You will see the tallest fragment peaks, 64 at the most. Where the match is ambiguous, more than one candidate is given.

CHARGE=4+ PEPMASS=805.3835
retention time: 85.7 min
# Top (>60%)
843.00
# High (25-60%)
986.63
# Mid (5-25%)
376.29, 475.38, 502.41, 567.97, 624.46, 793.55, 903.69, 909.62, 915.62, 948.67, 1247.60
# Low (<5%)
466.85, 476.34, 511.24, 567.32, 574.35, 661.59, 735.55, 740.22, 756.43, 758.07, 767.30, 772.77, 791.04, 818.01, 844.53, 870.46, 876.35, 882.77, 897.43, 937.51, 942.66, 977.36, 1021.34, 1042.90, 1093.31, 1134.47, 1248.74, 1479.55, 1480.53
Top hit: (+229.16)-DSGSDTASAIIPSTTPSVDSDDES(+79.97)VVK(+229.16)
Reliability: 0.50
Other contenders: (+229.16)-DSGSDTASAIIPSTTPSVDS(+79.97)DDESVVK(+229.16) - 0.15; (+229.16)-DSGSDTASAIIPSTTPS(+79.97)VDSDDESVVK(+229.16) - 0.10; (+229.16)-DSGSDTASAIIPSTT(+79.97)PSVDSDDESVVK(+229.16) - 0.05
The doubt is over which residue is modified.
What each peak is, taking the likeliest candidate: 376.29 y1, 475.38 y2, 870.46 y5, 793.55 y12 2+, 986.63 y16 2+, 1042.90 y17 2+, 1021.34 b9, 511.24 b9 2+, 1134.47 b10, 567.97 b10 2+, 1247.60 b11, 624.46 b11 2+, 909.62 b17 2+, 937.51 y16-H3PO4 2+, 758.07 b14-H2O 2+, 476.34 y2 M+1, 1248.74 b11 M+1

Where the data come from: Species sampled: Homo sapiens. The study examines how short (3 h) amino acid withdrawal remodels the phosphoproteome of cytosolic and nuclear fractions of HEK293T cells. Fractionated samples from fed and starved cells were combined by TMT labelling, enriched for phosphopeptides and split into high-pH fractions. Experimental condition: strain: HEK293T; material: cells; extract: phosphopeptide enrichment (Fe-NTA); fraction: 4. Enzyme: trypsin. The instrument was Orbitrap Fusion Lumos, and the fragmentation method was CID. Fragments were measured at unit resolution, so match them within 0.5 m/z.